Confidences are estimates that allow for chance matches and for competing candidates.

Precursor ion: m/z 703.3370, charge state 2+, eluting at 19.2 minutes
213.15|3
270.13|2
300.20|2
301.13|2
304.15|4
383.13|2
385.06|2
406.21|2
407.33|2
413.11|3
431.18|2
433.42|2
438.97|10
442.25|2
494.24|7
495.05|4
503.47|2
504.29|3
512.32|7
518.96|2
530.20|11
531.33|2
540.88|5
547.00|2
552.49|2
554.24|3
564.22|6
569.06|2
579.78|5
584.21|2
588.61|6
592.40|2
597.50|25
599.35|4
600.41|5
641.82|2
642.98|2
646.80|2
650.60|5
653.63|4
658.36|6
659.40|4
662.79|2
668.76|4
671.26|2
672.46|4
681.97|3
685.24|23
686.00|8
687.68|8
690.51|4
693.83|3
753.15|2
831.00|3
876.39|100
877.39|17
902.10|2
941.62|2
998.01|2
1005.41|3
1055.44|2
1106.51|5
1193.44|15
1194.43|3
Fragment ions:
  213.15 b2
  300.20 b3
  304.15 y2
  383.13 b4-H2O
  438.97 y7++
  504.29 y4
  512.32 b5-H2O
  530.20 b5
  531.33 b5 iso1
  597.50 y10++
  599.35 a6
  876.39 y7
  877.39 y7 iso1
  1005.41 y8
  1106.51 y9
  1193.44 y10
  1194.43 y10 iso1
Rank 1: LVSTEPC(pam)TAEER (65%)
Neutral mass: 1404.659 Da

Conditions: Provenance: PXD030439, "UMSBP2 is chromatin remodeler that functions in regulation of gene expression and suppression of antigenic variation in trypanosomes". The origin of the sample is Trypanosoma brucei. Experimental condition: material: cell lysate; treatment: affinity pull-down with TbUMSBP2 bait; extract: high-salt eluate, SDS-PAGE gel band, tryptic digest. The digestion used trypsin. Fragmentation: CID; instrument: LTQ Orbitrap. Expect fragment mass errors of up to 0.5 m/z.